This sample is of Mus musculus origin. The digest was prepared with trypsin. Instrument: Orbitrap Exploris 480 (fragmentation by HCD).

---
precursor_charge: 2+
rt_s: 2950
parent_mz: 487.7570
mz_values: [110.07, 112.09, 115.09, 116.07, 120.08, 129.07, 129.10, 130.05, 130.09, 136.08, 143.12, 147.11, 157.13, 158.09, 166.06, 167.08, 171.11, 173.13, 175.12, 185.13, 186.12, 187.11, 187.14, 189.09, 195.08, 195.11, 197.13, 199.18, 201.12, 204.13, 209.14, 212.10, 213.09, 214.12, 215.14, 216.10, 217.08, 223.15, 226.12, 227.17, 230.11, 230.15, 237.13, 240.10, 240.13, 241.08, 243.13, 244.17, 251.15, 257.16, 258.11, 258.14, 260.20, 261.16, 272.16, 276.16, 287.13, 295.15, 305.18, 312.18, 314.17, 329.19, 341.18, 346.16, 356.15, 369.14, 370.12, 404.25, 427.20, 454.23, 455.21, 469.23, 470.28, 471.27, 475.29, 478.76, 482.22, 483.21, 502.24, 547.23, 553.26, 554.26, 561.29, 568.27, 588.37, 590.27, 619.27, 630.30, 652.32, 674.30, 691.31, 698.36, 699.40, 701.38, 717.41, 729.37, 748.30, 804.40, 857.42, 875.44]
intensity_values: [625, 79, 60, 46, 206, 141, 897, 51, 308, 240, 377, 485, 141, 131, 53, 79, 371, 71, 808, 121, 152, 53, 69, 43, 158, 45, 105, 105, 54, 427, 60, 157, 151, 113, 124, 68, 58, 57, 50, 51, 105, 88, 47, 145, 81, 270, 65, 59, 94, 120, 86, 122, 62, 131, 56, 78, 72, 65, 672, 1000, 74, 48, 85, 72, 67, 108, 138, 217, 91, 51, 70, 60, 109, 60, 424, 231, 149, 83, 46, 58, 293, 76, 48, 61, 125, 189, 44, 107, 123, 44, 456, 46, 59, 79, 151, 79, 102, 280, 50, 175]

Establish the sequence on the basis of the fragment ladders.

A precursor at m/z 487.7570 with charge 2+ means a neutral mass of 973.499 Da.

y ladder from the C-terminus, baseline water + proton = 19.018:
y1 147.11: +128.09 = K
y2 204.13: +57.02 = G
y3 305.18: +101.05 = T
y4 404.25: +99.07 = V
y5 475.29: +71.04 = A
y6 588.37: +113.08 = L/I
y7 717.41: +129.04 = E
From the final y ion to the whole peptide (MH+): 257.10 = perhaps A + W, or C(+57.02) + P, or E + Q (order unknown)

Result: {257.10}ELAVTGK, incomplete where a mass is shown. Any L could be I.

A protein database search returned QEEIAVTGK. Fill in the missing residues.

257.10 = QE (calculated 257.101)
Calculated mass 973.508 Da; observed 973.499 Da.

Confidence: 90%
Marked peaks:
ion	m/z
y1	147.11
y2	204.13
y3	305.18
y4	404.25
y5	475.29
y6	588.37
y7	717.41
b2	258.11
y1-H2O	129.10
y1-NH3	130.09
y2-H2O	186.12
y2-NH3	187.11
y7-H2O	699.40
b2-H2O	240.10
b2-NH3	241.08
b3-NH3	370.12
b4-H2O	482.22
b4-NH3	483.21
b5-H2O	553.26
a2	230.11
p-H2O^2	478.76
int. VTG-H2O	240.13
int. VTG	258.14
int. EIA	314.17